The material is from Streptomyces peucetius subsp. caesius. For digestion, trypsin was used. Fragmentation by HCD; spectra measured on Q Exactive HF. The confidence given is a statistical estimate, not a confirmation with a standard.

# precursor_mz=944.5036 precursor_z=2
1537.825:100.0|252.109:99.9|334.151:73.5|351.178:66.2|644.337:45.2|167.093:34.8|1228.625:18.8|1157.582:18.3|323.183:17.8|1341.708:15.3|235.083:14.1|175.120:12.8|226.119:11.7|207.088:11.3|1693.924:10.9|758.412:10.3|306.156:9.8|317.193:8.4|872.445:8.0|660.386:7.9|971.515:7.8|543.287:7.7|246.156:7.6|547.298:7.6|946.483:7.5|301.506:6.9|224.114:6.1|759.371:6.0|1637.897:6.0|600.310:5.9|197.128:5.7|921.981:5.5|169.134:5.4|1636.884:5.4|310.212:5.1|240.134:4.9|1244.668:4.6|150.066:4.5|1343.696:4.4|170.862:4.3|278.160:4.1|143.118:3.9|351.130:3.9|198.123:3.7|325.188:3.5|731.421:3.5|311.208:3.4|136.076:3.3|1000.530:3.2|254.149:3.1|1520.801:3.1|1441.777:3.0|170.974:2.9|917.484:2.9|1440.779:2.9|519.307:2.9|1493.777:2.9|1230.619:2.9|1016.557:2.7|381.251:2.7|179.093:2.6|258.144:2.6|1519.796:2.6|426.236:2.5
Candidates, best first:
  (cam)-HGVPVLAGEVIDTPEAAR, 70%
  H(cam)GVPVLAGEVIDTPEAAR, 20%
Observed mass: 1886.993 Da
Identified fragments for the first candidate: 167.093 a1; 169.134 int. VP-CO; 175.120 y1; 197.128 int. VP; 224.114 a2; 246.156 y2; 252.109 b2; 254.149 int. GVP; 310.212 int. PVL; 317.193 y3; 323.183 a3; 351.178 b3; 381.251 int. PVLA; 519.307 a5; 543.287 y5; 547.298 b5; 644.337 y6; 660.386 b6; 731.421 b7; 759.371 y7; 872.445 y8; 917.484 b9; 971.515 y9; 1016.557 b10; 1157.582 y11; 1228.625 y12; 1244.668 b12; 1341.708 y13; 1440.779 y14; 1441.777 y14 M+1; 1519.796 y15-H2O; 1520.801 y15-NH3; 1537.825 y15; 1636.884 y16; 1637.897 y16 M+1; 1693.924 y17